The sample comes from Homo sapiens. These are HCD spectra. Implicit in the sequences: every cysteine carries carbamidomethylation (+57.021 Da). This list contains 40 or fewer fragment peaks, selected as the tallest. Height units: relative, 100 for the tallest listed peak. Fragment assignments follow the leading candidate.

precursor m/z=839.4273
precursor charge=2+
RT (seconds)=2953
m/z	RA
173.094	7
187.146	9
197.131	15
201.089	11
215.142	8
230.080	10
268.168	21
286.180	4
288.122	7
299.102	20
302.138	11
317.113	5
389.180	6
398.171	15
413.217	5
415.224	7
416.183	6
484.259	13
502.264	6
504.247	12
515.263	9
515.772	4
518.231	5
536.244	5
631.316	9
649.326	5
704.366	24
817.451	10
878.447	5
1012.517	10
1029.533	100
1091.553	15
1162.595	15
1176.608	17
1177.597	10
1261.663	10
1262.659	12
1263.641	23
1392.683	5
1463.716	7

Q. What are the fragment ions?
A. internal TA = 173.09; a2 = 187.15; b2-H2O = 197.13; internal AE = 201.09; b2 = 215.14; b3-H2O = 268.17; b3 = 286.18; internal AES = 288.12; internal TAE = 302.14; b4 = 415.22; y4 = 504.25; b6-H2O = 631.32; b6 = 649.33; y6 = 704.37; y7 = 817.45; y9 = 1029.53; y10 = 1176.61; y11 = 1263.64; y12 = 1392.68; y13 = 1463.72

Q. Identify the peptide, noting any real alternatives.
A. LTAESFPDISLNNEK
ID confidence: near certain, 99%

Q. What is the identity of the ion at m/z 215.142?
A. m/z 215.142 is b2: the first 2 residues (LT), charge 1+.

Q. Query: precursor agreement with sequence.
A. +8.5 ppm, based on a calculated m/z of 839.4201.

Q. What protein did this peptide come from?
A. Early growth response protein 1 (EGR1, P18146), residues 100 to 114.